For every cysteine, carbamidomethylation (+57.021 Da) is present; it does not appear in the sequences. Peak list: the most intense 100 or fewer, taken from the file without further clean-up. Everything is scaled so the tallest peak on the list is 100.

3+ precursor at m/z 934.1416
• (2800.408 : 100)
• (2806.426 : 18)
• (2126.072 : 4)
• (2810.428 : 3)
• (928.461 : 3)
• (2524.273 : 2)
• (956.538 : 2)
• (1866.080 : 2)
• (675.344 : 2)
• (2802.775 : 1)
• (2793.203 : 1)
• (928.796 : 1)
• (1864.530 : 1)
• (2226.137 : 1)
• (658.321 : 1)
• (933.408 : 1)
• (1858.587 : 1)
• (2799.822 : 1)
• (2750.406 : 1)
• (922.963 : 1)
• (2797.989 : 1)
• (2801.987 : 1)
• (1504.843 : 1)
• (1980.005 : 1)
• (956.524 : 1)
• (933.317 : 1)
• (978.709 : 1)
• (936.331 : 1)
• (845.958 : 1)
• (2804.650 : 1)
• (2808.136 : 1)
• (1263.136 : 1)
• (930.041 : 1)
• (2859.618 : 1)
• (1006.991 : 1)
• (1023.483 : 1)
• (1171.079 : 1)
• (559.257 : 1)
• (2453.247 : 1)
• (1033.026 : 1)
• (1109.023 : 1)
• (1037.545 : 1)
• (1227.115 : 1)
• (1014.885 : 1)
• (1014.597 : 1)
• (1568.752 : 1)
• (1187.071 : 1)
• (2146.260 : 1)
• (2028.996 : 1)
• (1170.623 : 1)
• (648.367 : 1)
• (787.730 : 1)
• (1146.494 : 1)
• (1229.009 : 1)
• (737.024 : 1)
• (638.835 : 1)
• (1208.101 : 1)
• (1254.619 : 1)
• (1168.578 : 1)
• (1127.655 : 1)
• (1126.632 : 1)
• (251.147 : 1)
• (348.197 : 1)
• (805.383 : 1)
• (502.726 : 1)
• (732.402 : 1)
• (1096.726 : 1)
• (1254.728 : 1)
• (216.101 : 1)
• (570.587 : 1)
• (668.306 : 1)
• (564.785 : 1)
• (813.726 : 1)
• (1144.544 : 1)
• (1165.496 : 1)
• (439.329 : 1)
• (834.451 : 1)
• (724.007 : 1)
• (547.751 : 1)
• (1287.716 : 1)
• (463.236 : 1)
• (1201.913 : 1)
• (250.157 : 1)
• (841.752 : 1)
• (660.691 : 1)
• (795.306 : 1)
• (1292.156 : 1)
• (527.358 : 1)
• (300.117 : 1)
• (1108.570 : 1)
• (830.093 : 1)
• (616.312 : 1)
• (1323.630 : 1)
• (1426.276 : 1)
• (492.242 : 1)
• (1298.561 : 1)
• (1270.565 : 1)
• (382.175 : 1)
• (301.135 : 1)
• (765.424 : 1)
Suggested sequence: LYANNVFCQWHIQGLPGHYLTIR
Certainty: low
Peak assignments: 348.197 b3, 559.257 b5-NH3, 648.367 y5-NH3, 658.321 b6-NH3, 675.344 b6, 805.383 b7-NH3, 845.958 y14++, 922.963 b15++, 928.461 parent-NH3+++, 928.796 parent-NH3+++ M+1, 956.538 y8, 1126.632 y10, 1227.115 y20++, 1504.843 y13, 2126.072 y17, 2453.247 y20, 2524.273 y21, 2800.408 parent

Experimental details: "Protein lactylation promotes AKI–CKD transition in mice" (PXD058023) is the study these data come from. Sample origin: Mus musculus. Sample conditions: material: kidney. Digestion protease: trypsin. Spectra were acquired on timsTOF Pro. These are deconvoluted peaks, so an ion of higher charge, the precursor included, can appear at its 1+ m/z.